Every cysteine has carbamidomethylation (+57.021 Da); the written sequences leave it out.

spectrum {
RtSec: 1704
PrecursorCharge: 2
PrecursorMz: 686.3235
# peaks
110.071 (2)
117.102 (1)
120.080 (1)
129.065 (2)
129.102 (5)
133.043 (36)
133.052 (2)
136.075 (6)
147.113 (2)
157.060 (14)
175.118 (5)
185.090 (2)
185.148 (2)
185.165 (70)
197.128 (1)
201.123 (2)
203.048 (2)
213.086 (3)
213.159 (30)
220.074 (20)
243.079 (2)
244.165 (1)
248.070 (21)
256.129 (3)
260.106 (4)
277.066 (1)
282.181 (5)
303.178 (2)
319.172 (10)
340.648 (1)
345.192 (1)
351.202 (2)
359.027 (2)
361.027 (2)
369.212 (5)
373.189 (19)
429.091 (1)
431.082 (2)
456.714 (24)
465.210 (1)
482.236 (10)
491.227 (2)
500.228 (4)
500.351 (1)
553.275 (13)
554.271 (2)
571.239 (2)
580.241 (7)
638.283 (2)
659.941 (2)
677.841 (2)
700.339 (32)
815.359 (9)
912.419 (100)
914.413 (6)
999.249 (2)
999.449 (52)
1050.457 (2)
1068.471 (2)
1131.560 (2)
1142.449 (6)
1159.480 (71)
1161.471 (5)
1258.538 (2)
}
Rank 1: LVCSPDFAYGSR
Assignment confidence: 99%
Modified residues: only the fixed ones | Formula: C60H90N16O19S | Share of listed intensity explained: 86% | Cleavages seen: 10 of 11 | Observed mass: 1370.632 Da | Order not shown by the fragments: G10-S11
Peak identities:
m/z 120.080: imm. F
m/z 133.043: imm. C(cam)
m/z 136.075: imm. Y
m/z 175.118: y1
m/z 185.090: int(SP)
m/z 185.165: a2
m/z 213.086: int(PD)
m/z 213.159: b2
m/z 220.074: int(CS-CO)
m/z 248.070: int(CS)
m/z 260.106: int(VC)
m/z 319.172: y3
m/z 345.192: a3
m/z 373.189: b3
m/z 456.714: y8++
m/z 465.210: y4-NH3
m/z 482.236: y4
m/z 491.227: y9-H2O++
m/z 500.228: y9++
m/z 553.275: y5
m/z 571.239: y10-H2O++
m/z 580.241: y10++
m/z 700.339: y6
m/z 815.359: y7
m/z 912.419: y8
m/z 999.449: y9
m/z 1142.449: y10-NH3
m/z 1159.480: y10
m/z 1258.538: y11

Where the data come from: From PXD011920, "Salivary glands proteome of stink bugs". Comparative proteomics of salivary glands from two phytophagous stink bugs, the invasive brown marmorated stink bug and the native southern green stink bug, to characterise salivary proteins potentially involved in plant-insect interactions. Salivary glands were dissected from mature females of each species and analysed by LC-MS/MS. Salivary glands of four mature females per species dissected, sonicated in extraction buffer, centrifuged; reduced, alkylated, 2D Clean-Up Kit, in-solution trypsin digestion; nanoLC-ESI Q Exactive Plus, positive mode. Recorded for this sample: material: salivary glands (mature females); extract: soluble protein, trypsin digest. Digestion protease: trypsin. Instrument | Q Exactive Plus.